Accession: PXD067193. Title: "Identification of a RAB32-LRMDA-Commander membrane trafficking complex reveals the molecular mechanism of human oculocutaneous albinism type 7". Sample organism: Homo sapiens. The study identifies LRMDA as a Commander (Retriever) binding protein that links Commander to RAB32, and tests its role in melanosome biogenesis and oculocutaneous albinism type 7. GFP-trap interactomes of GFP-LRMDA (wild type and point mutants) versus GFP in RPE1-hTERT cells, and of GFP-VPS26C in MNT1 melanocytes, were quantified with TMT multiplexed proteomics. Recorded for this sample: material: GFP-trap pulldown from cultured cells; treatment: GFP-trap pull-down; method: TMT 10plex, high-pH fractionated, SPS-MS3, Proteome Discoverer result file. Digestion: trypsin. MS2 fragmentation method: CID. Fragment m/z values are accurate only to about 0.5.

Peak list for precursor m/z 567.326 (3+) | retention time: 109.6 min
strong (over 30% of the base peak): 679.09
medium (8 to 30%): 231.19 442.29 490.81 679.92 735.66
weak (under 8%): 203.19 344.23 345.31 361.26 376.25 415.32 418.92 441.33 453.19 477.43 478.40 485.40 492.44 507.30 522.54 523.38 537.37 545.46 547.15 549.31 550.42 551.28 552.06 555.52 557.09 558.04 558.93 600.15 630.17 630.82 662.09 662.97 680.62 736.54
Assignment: TEIPFEFPLHLK[TMT6plex], probability 99%
Chemical formula: C80[13C]4H127N16[15N]O20
Explained intensity: 65%
Cleavages seen: 5 of 11
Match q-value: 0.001
Measured neutral mass: 1698.956 Da
Annotated peaks:
376.25: y1
492.44: y6^2
679.09: y9^2
453.19: y9^3
735.66: y10^2
490.81: y10^3
231.19: b2
344.23: b3
441.33: b4
203.19: a2